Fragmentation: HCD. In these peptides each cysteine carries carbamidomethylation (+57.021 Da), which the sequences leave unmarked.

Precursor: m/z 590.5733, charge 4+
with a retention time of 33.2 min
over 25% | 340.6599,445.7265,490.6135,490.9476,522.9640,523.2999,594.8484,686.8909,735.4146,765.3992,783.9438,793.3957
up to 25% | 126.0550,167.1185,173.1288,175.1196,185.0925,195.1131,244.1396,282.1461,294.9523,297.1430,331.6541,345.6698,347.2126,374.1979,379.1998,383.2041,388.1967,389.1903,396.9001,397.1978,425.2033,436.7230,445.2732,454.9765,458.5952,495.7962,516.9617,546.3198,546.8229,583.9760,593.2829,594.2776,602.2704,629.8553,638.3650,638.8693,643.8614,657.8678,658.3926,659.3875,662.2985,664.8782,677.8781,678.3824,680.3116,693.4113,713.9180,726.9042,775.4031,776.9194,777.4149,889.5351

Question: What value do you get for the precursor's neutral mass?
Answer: Computed: 2358.264 Da. Method: (m/z − 1.00728) × 4.

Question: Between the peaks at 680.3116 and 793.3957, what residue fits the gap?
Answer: The spacing comes out at 113.0841. That corresponds to leucine or isoleucine (L/I), residue mass 113.0841.

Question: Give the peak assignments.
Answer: [(175.1196, "y1 +R"), (693.4113, "y6"), (347.2126, "y6^2"), (889.5351, "y8 +PV"), (445.2732, "y8^2"), (495.7962, "y9^2 +T"), (546.3198, "y10^2 +T"), (594.8484, "y11^2 +P"), (396.9001, "y11^3"), (638.3650, "y12^2 +S"), (686.8909, "y13^2 +P"), (735.4146, "y14^2 +P"), (490.6135, "y14^3"), (783.9438, "y15^2 +P"), (522.9640, "y15^3"), (244.1396, "b2 +SR"), (593.2829, "b5 +PHD"), (297.1430, "b5^2"), (680.3116, "b6 +S"), (340.6599, "b6^2"), (793.3957, "b7 +L"), (397.1978, "b7^2"), (445.7265, "b8^2 +P"), (629.8553, "y12-17^2"), (677.8781, "y13-18^2"), (678.3824, "y13-17^2"), (726.9042, "y14-17^2"), (662.2985, "b6-18"), (331.6541, "b6-18^2"), (388.1967, "b7-18^2"), (436.7230, "b8-18^2"), (775.4031, "b15-18^2"), (765.3992, "a7"), (167.1185, "int PP-28"), (185.0925, "int PS"), (195.1131, "int PP"), (282.1461, "int PPS"), (379.1998, "int PPPS"), (490.9476, "y14^3 M+1"), (523.2999, "y15^3 M+1"), (546.8229, "y10^2 M+1")]

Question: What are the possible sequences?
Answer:
1. SRPHDSLPPPSPTTPVPAPRPR (confidence 99%)

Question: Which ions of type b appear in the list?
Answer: b2, b5, b6, b7 and b8.

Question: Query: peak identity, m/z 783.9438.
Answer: The signal at m/z 783.9438 is annotated y15^2: the last 15 residues (PPPSPTTPVPAPRPR), charge 2+.

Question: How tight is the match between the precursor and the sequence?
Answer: Error +3.6 ppm vs. calculated m/z 590.5712.

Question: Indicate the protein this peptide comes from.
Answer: Docking protein 2 (DOK2, O60496), residues 272 to 293.